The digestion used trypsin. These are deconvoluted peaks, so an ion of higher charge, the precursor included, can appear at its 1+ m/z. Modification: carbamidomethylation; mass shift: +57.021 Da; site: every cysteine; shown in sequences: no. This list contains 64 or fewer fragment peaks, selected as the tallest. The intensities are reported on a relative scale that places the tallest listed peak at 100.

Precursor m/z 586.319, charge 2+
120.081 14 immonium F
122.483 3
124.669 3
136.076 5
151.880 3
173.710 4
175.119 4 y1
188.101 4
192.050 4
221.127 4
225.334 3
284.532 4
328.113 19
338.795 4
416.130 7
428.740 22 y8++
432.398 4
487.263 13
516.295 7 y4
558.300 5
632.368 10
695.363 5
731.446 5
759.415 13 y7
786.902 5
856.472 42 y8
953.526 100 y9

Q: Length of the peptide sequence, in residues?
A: 11 residues long.

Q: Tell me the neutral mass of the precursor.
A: Multiplying (m/z − 1.00728) by 2 gives a neutral mass of 1170.623 Da.

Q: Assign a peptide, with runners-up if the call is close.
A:
1. FAPPSGVPLMR - 99%